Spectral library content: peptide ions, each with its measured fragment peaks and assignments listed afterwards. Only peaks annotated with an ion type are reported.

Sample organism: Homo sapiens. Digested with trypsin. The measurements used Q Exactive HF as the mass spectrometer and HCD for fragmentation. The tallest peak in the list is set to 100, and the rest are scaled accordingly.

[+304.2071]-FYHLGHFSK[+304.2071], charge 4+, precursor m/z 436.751
110.072 ... 100 (H immonium)
120.081 ... 83 (F immonium)
136.076 ... 25 (Y immonium)
167.093 ... 15 (internal GH-CO)
195.088 ... 8 (internal GH)
207.113 ... 3 (internal FS-CO)
223.155 ... 4 (internal HL-CO)
235.108 ... 1 (internal FS)
251.150 ... 5 (internal HL)
257.140 ... 2 (internal HF-CO)
273.135 ... 1 (internal YH-CO)
285.134 ... 3 (internal HF)
301.130 ... 3 (internal YH)
305.215 ... 14 (whole tag)
308.172 ... 8 (internal HLG)
342.157 ... 2 (internal GHF)
353.861 ... 1 (b6+++)
376.706 ... 13 (b3++)
411.743 ... 3 (y4++)
414.214 ... 1 (internal YHL)
424.288 ... 11 (a1+)
433.249 ... 2 (b4++)
445.230 ... 2 (internal HLGH)
451.320 ... 22 (y1+)
452.284 ... 37 (b1+)
455.240 ... 1 (internal LGHF)
461.760 ... 5 (b5++)
520.345 ... 2 (y2-H2O+)
530.290 ... 2 (b6++)
538.352 ... 35 (y2+)
565.327 ... 2 (y7++)
587.352 ... 8 (a2+)
615.347 ... 34 (b2+)
667.413 ... 2 (y3-H2O+)
685.421 ... 10 (y3+)
724.412 ... 5 (a3+)
752.406 ... 11 (b3+)
837.493 ... 2 (a4+)
865.490 ... 5 (b4+)
879.503 ... 2 (y5+)
922.513 ... 9 (b5+)
Posterior probability: 99%

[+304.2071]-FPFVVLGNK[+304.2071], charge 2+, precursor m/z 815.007
120.081 ... 2 (F immonium)
217.134 ... 4 (internal PF-CO)
245.129 ... 10 (internal PF)
305.215 ... 30 (whole tag)
344.197 ... 16 (internal PFV)
424.288 ... 40 (a1+)
443.267 ... 8 (internal PFVV)
451.321 ... 26 (y1+)
452.284 ... 100 (b1+)
549.337 ... 3 (b2+)
556.351 ... 3 (internal PFVVL)
565.364 ... 10 (y2+)
605.361 ... 1 (y3-NH3+)
613.371 ... 1 (internal PFVVLG)
622.386 ... 38 (y3+)
668.411 ... 5 (a3+)
696.405 ... 17 (b3+)
735.470 ... 28 (y4+)
767.479 ... 6 (a4+)
795.475 ... 19 (b4+)
806.493 ... 1 (parent-NH3++)
817.514 ... 2 (y5-NH3+)
834.539 ... 21 (y5+)
866.545 ... 1 (a5+)
894.544 ... 17 (b5+)
1007.629 ... 8 (b6+)
1064.644 ... 2 (b7+)
1080.675 ... 2 (y7+)
1160.707 ... 4 (y8-NH3+)
1177.730 ... 29 (y8+)
Posterior probability: 99%